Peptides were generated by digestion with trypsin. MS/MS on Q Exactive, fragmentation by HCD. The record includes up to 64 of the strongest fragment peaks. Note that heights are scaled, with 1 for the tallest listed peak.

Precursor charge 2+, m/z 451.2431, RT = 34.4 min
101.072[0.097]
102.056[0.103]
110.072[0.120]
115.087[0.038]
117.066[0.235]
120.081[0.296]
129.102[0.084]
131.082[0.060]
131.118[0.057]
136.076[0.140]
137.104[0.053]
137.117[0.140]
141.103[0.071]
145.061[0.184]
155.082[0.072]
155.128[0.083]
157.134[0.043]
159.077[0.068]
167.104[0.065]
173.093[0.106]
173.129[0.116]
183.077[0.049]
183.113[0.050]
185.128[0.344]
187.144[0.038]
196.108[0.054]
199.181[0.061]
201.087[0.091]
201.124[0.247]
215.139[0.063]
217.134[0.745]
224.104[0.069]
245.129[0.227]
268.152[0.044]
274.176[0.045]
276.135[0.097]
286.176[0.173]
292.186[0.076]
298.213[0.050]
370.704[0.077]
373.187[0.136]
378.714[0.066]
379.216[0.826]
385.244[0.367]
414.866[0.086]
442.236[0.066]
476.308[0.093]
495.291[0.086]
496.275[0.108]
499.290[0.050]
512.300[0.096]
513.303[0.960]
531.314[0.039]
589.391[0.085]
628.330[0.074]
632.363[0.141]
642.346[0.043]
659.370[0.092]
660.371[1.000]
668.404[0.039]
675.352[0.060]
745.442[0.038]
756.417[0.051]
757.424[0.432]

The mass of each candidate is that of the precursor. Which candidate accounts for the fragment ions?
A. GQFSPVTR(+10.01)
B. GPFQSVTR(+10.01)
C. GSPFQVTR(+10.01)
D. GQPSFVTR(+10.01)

Select C (GSPFQVTR(+10.01)).

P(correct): 99%
Matched peaks: imm. Q at 101.072, a2+ at 117.066, imm. F at 120.081, b2+ at 145.061, internal-VT-CO at 173.129, internal-VT-H2O at 183.113, y1+ at 185.128, internal-VT at 201.124, internal-PF-CO at 217.134, b3-H2O+ at 224.104, internal-PF at 245.129, internal-FQ at 276.135, y2+ at 286.176, y6-NH3++ at 370.704, internal-PFQ at 373.187, y6++ at 379.216, y3+ at 385.244, parent-H2O++ at 442.236, y4-H2O+ at 495.291, y4-NH3+ at 496.275, y4+ at 513.303, y5+ at 660.371, y6+ at 757.424